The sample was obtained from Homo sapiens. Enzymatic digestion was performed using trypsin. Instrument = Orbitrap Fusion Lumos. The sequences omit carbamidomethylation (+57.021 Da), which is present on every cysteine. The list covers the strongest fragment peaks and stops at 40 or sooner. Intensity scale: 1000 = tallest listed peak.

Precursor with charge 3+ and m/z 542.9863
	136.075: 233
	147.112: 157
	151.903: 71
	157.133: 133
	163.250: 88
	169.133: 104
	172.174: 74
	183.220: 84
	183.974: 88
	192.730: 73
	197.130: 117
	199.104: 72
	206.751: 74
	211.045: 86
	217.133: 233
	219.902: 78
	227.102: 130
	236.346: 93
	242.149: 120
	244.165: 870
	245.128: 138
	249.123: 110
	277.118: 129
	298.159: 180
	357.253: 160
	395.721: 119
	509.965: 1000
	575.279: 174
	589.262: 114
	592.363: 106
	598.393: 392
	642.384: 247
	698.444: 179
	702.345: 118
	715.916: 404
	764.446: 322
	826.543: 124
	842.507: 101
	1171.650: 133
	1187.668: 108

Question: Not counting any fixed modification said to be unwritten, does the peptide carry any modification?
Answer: None to report.

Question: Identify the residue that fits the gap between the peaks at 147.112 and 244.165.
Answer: The spacing comes out at 97.053. That corresponds to proline (P), residue mass 97.053.

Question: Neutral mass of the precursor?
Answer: 1625.937 Da = 3 × (m/z − 1.00728).

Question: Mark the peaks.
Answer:
ion	m/z
y1 +K	147.112
y2 +P	244.165
y3 +L	357.253
y6 +DLI	698.444
y7 +K	826.543
y11^2	642.384
y12^2 +F	715.916
y13^2 +P	764.446
y13^3	509.965
b2 +VP	197.130
a2	169.133
internal-PFSQE	589.262
internal-PFSQEI	702.345

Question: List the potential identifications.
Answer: VPFSQEIKDLILPK (99%)